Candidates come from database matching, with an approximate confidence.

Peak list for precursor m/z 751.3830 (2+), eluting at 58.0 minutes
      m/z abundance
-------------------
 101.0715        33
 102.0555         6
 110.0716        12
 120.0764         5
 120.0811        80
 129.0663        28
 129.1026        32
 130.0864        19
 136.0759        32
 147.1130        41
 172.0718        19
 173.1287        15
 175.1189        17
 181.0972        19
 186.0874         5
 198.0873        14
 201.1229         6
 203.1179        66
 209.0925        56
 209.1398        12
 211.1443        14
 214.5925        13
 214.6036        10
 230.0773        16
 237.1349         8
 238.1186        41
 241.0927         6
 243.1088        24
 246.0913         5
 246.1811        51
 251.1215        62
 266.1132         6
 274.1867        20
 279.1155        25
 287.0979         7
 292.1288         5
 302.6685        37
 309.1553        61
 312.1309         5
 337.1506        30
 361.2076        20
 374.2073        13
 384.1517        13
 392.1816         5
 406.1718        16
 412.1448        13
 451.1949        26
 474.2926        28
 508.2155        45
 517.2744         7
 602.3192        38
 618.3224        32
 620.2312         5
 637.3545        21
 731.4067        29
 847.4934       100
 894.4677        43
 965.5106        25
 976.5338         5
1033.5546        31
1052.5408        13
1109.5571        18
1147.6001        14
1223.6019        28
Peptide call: EPGANGEPLYLDVK [99%]
PTMs: none
Mass error: +3.6 ppm
Intensity explained: 41%
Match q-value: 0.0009
Measured neutral mass: 1500.751 Da
Order taken from the database: E1-A4, P8-L9
Interpreted peaks:
- 102.0555: a1
- 129.1026: y1-H2O
- 130.0864: y1-NH3
- 136.0759: imm(Y)
- 147.1130: y1
- 209.0925: b2-H2O
- 243.1088: GAN internal
- 246.1811: y2
- 266.1132: b3-H2O
- 337.1506: b4-H2O
- 361.2076: y3
- 374.2073: PLY internal
- 392.1816: YLD internal
- 451.1949: b5-H2O
- 474.2926: y4
- 508.2155: b6-H2O
- 602.3192: PLYLD internal
- 637.3545: y5
- 847.4934: y7
- 976.5338: y8
- 1033.5546: y9
- 1147.6001: y10

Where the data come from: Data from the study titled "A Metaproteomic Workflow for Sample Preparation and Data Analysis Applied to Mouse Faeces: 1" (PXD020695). The sample: organism: mouse gut metagenome; material: faeces. The enzyme used for digestion was trypsin. Setup: Q Exactive HF, HCD.